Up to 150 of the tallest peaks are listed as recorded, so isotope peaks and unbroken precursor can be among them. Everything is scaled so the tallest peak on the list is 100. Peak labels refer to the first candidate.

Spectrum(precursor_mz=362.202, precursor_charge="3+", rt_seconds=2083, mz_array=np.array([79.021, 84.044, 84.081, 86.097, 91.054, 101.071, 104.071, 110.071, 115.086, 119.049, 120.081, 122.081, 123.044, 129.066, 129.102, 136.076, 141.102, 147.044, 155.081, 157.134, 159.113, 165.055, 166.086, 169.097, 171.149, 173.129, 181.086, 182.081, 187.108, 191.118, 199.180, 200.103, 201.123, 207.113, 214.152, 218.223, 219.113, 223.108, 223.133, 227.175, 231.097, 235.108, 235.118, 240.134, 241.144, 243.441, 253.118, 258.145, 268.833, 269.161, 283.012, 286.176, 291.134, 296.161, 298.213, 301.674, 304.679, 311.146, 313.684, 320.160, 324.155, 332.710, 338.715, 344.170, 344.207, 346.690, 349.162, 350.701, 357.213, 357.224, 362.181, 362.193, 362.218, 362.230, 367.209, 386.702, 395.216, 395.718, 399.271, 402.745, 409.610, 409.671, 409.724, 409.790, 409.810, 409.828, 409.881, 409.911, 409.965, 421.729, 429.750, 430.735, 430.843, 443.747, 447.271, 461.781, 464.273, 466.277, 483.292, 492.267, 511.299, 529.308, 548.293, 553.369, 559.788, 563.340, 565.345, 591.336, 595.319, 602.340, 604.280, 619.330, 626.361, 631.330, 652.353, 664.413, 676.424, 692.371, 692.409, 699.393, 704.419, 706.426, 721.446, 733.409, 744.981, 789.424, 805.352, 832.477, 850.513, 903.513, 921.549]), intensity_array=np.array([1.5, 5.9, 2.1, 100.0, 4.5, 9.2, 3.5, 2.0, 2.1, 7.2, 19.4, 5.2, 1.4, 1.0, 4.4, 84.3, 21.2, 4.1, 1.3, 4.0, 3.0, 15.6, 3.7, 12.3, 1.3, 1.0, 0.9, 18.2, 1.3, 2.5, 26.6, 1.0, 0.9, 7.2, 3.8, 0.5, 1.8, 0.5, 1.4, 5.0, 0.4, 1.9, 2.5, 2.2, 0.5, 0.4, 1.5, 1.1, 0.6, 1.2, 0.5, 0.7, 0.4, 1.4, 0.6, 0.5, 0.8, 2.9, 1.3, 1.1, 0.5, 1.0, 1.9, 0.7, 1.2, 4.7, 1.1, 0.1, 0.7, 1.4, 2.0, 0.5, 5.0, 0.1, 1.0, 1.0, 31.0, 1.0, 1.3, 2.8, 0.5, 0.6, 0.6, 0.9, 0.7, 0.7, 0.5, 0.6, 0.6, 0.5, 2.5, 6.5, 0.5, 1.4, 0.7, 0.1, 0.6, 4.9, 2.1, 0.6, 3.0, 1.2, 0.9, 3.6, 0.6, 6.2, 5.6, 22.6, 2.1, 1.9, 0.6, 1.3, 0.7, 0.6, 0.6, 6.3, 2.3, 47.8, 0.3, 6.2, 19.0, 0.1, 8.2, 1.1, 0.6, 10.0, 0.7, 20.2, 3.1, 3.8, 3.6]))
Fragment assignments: 84.044 is imm. Q-NH3, 86.097 is imm. L/I, 101.071 is imm. Q, 110.071 is imm. H, 136.076 is imm. Y, 173.129 is a2, 182.081 is y1, 200.103 is int(QA), 201.123 is b2, 235.118 is int(PH), 253.118 is y2, 357.224 is b3, 443.747 is b8-NH3++, 492.267 is int(TRPH), 563.340 is a5, 591.336 is b5, 676.424 is a6, 704.419 is b6, 832.477 is b7, 903.513 is b8
Top hit: VTRPHLQAY (prob. 0.99)
Modifications: none
Explained intensity: 44%
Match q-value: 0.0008
Source protein: Transmembrane protein 161A (TMEM161A, Q9NX61)
Species: Homo sapiens
Apparently also in the isolation window: YASVVVKRY (3+), giving 235.108 is b2, 466.277 is y3, 565.345 is y4, 664.413 is y5, 850.513 is y7, 921.549 is y8

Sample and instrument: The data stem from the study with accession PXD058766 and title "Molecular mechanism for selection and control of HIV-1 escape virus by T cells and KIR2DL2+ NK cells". Organisms in this study: Homo sapiens and Human immunodeficiency virus 1. Conditions of this sample: strain: CD4.221-C*12:02; material: B lymphoblastoid cells; treatment: HIV-1 NL4-3 PolV472A infection; genotype: virus Pol V472A mutant; time: 3 days post infection; extract: HLA class I peptides (W6/32 immunoprecipitation); fraction: odd fraction pool. Protease digestion: not performed. The measurements were made on Q Exactive HF.